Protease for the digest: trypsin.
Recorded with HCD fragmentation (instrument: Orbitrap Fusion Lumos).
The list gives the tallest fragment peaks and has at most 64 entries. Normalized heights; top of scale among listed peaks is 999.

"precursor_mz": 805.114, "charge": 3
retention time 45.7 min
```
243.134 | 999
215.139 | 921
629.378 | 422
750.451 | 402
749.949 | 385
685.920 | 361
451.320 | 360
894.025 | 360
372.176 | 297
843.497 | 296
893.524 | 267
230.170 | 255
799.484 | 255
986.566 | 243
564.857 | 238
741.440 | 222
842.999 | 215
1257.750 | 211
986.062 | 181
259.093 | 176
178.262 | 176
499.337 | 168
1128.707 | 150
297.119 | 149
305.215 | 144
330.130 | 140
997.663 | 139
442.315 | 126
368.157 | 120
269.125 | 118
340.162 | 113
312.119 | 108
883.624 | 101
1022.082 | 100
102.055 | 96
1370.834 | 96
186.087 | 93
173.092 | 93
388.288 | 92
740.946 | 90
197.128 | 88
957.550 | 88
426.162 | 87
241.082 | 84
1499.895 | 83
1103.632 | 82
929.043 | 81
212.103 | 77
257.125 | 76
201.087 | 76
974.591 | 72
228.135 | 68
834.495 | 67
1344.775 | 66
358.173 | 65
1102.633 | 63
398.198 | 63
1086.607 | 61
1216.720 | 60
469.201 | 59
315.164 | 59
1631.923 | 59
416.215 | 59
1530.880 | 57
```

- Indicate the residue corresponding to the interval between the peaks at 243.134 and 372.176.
  The separation is 129.042, consistent with glutamate (E) at residue mass 129.043.

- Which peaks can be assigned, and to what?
  451.320 y1
883.624 y2
442.315 y2(2+)
997.663 y3
499.337 y3(2+)
1128.707 y4
564.857 y4(2+)
1257.750 y5
629.378 y5(2+)
1370.834 y6
685.920 y6(2+)
749.949 y7(2+)
799.484 y8(2+)
842.999 y9(2+)
893.524 y10(2+)
929.043 y11(2+)
957.550 y12(2+)
986.062 y13(2+)
243.134 b2
372.176 b3
740.946 y7-H2O(2+)
741.440 y7-NH3(2+)
834.495 y9-NH3(2+)
215.139 a2
173.092 AT internal
186.087 AGG internal
201.087 EA internal
228.135 VQ internal
241.082 EE-H2O internal
257.125 AGGA internal
259.093 EE internal
312.119 EEA-H2O internal
315.164 SVQ internal
330.130 EEA internal
416.215 TSVQ internal
102.055 E immonium
305.215 tag ion
750.451 y7(2+)+i
843.497 y9(2+)+i
894.025 y10(2+)+i
986.566 y13(2+)+i

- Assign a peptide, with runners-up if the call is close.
  * LEEAGGATSVQIEMNK[+304.2071]K[+304.2071]: 0.99

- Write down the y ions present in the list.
  y1, y2, y3, y4, y5, y6, y7, y8, y9, y10, y11, y12 and y13.